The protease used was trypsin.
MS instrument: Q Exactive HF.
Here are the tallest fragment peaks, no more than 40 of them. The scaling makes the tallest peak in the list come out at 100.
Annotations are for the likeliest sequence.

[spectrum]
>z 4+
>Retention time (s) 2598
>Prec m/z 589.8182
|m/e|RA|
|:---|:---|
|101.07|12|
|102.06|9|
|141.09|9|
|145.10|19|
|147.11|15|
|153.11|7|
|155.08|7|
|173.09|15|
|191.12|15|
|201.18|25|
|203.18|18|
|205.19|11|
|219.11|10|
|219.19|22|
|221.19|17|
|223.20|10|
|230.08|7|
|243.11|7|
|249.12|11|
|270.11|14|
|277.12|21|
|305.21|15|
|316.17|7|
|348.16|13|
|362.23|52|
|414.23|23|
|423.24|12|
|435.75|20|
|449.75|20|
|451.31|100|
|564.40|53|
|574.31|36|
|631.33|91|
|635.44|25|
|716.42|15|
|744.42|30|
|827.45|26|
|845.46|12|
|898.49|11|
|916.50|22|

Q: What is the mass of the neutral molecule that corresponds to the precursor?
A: The expression (m/z − 1.00728) × 4 evaluates to 2355.244 Da.

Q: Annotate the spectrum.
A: 101.07 -> immonium Q | 102.06 -> immonium E | 155.08 -> internal TA-H2O | 173.09 -> internal TA | 191.12 -> internal AF-CO | 219.11 -> internal AF | 230.08 -> internal DN | 243.11 -> internal NQ | 249.12 -> internal FE-CO | 270.11 -> internal PDG | 277.12 -> internal FE | 305.21 -> tag ion | 348.16 -> internal AFE | 362.23 -> b1 | 451.31 -> y1 | 564.40 -> y2 | 574.31 -> b3 | 631.33 -> b4 | 635.44 -> y3 | 716.42 -> a5 | 744.42 -> b5 | 827.45 -> b6-H2O | 845.46 -> b6 | 898.49 -> b7-H2O | 916.50 -> b7

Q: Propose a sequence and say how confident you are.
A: (itraq8)-GPDGLTAFEATDNQAIK(itraq8) [very high, 99%]

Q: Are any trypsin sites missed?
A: The peptide contains none.